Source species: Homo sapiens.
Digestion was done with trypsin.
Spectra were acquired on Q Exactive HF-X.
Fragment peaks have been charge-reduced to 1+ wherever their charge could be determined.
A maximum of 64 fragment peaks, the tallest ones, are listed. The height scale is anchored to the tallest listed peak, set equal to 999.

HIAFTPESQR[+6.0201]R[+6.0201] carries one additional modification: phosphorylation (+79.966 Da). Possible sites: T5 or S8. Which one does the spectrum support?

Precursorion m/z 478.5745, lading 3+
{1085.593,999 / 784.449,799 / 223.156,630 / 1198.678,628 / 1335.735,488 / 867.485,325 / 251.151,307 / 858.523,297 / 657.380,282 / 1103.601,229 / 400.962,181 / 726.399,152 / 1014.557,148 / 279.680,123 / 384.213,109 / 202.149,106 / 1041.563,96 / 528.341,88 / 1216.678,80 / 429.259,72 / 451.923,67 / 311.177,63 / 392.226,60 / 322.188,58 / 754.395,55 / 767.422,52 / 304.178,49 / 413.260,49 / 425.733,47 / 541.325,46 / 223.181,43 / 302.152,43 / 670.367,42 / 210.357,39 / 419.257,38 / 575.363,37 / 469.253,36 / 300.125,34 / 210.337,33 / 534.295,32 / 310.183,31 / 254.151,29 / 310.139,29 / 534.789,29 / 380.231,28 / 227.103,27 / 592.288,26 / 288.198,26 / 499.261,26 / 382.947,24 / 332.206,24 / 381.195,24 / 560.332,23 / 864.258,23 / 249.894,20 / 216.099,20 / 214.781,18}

Result: site T5, HIAFT[+79.9663]PESQR[+6.0201]R[+6.0201]. T5 accounts for y4²⁺ at 279.680 and y6 at 784.449, which S8 cannot do.

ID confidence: 99%
Ion assignments: y9-H3PO4 = 1085.59, y6 = 784.45, a2 = 223.16, y10-H3PO4 = 1198.68, y7-H3PO4 = 867.49, b2 = 251.15, y8-H3PO4 = 1014.56, y4²⁺ = 279.68, y6-NH3²⁺ = 384.21, b3 = 322.19, y6-NH3 = 767.42, b3-H2O = 304.18, y4-NH3 = 541.33, y5-NH3 = 670.37, b4 = 469.25, int PE = 227.10, y9²⁺ = 592.29, int SQ = 216.10